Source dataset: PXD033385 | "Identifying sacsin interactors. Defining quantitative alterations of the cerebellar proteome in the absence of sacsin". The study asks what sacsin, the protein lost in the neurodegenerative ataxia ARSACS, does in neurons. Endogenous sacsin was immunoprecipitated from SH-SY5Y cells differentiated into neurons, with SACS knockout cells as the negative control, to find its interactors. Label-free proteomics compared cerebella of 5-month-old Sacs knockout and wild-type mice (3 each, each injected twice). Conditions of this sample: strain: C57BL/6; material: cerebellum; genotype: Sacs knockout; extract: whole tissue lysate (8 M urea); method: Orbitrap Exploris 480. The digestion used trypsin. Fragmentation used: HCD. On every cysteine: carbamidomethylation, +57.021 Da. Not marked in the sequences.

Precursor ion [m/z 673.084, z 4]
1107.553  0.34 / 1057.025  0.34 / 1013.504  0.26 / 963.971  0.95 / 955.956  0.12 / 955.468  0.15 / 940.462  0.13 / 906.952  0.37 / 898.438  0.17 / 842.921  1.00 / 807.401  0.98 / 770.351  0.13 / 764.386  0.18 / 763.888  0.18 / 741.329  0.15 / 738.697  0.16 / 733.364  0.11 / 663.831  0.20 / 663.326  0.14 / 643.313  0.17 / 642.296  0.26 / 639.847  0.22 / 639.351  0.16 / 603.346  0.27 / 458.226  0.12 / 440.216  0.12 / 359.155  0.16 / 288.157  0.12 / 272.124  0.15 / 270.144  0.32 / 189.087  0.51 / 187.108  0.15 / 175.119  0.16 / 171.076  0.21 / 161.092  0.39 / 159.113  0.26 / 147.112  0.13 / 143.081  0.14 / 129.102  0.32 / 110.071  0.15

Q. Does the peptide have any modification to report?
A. No, none to report.

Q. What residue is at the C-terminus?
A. R, that is, arginine.

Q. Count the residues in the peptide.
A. The peptide has 25 residues.

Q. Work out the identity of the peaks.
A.
175.119 y1 +R
642.296 y5
770.351 y6 +Q
940.462 y8 +GL
763.888 y13++
807.401 y14++ +S
842.921 y15++ +A
906.952 y16++ +Q
963.971 y17++ +N
1013.504 y18++ +V
1057.025 y19++ +S
1107.553 y20++ +T
738.697 y20+++
189.087 b2 +TS
898.438 y16-NH3++
955.468 y17-NH3++
171.076 b2-H2O
272.124 b3-H2O
359.155 b4-H2O
458.226 b5-H2O
161.092 a2
159.113 int. SV-CO
187.108 int. SV
270.144 int. TSV-H2O
288.157 int. TSV
110.071 imm(H)
764.386 y13++ isotope

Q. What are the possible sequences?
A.
1) TSTSVTSVNQASTSRLEGLQSENHR (firm, 99%)

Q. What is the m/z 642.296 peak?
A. Peak at m/z 642.296, assigned y5: the last 5 residues (SENHR), charge 1+.

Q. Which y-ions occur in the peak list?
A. y1, y5, y6, y8, y13, y14, y15, y16, y17, y18, y19 and y20.

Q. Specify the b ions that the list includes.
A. b2.

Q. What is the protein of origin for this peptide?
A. Gamma-aminobutyric acid type B receptor subunit 2 (GABBR2, O75899, Homo sapiens), residues 773 to 797 (shared; other genes: 1).